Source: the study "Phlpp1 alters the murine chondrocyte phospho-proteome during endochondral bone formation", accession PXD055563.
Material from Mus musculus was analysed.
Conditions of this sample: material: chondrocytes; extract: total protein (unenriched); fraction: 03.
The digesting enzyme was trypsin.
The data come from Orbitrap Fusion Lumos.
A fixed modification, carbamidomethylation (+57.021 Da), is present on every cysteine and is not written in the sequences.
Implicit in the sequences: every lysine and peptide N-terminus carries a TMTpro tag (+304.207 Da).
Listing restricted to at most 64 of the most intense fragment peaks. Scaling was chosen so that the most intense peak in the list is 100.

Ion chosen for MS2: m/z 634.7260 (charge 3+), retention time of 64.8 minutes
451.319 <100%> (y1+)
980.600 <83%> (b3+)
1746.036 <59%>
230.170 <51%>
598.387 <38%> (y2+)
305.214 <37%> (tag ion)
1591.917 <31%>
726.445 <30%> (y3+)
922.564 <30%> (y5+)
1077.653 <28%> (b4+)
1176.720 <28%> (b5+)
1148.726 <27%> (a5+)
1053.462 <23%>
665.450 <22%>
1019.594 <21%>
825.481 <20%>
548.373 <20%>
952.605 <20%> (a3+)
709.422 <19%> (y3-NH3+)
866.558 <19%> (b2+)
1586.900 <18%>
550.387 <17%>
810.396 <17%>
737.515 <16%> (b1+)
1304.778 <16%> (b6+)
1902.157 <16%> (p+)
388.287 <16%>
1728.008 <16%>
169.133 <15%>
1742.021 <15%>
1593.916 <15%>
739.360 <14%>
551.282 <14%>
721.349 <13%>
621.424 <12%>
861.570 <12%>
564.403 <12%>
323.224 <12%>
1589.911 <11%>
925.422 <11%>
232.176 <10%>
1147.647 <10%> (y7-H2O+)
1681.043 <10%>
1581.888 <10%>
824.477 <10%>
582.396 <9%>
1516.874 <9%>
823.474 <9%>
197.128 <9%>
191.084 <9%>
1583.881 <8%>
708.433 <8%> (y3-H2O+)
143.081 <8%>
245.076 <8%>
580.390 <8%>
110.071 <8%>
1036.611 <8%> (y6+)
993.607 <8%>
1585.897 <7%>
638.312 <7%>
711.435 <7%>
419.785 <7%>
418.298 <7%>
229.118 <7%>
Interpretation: KENPVQFK 99%
Mods: only the fixed ones
Error: +0.3 ppm
Backbone bonds with an ion: 7 of 7
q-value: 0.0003
From protein: Ezrin (Ezr, P26040)
Position in protein: 72-79
Protein's organism: Mus musculus
Measured neutral mass: 1901.156 Da
Order taken from the database: none